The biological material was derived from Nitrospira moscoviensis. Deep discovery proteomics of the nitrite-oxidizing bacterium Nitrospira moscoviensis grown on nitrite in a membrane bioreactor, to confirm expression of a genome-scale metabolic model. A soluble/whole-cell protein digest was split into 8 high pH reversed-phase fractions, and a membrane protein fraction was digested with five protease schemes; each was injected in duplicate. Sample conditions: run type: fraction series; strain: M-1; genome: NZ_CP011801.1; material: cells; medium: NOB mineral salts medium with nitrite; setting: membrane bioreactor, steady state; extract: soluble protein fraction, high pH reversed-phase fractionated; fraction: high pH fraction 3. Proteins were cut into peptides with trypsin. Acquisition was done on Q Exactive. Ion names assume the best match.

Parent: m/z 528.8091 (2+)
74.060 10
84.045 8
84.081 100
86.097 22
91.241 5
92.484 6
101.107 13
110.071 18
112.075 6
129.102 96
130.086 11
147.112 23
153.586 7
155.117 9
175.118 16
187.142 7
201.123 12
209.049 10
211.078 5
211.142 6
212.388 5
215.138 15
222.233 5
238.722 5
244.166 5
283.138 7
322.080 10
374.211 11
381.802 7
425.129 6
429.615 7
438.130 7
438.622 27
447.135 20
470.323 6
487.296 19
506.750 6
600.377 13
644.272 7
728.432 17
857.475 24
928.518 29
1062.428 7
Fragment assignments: 84.045 immonium E-H2O, 84.081 immonium K-NH3, 86.097 immonium L/I, 101.107 a1, 175.118 y1, 374.211 y4, 487.296 y5, 600.377 y6, 728.432 y7, 857.475 y8, 928.518 y9
Interpretation: KAEQLIAAGR (confidence 99%)
Formula: C45H81N15O14
Theoretical neutral mass: 1055.6087 Da
Cleavages seen: 7 of 9
Protein match: Pseudouridine synthase (rluB, A0A0K2G9Z3)
Observed mass: 1055.604 Da
Order not fixed by the main ion series: A7-G9